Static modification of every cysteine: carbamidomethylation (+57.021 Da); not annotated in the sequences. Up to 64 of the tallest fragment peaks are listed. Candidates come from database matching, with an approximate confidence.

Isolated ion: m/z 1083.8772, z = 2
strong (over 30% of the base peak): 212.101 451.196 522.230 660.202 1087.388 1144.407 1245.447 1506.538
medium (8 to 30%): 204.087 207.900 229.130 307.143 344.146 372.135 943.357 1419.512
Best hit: M(+15.99)DPNCSCAAGGSCTCAGSCK
Match confidence: 90%
Molecular formula: C77H127N27O34S6
Backbone bonds with an ion: 6 of 19
Observed mass: 2165.740 Da
Fragment ions: 212.10 is PN internal; 307.14 is y2+; 372.14 is PNC internal; 451.20 is y4+; 522.23 is y5+; 943.36 is y8+; 1087.39 is y10+; 1144.41 is y11+

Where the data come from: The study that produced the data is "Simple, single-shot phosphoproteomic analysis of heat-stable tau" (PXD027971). Organisms in this study: Macaca mulatta and Rattus norvegicus. The sample: material: dorsolateral prefrontal cortex; time: 28.6 years of age; age group: aged; extract: heat-stable fraction, total lysate (unenriched). Proteins were cut into peptides with trypsin. Instrument = Q Exactive.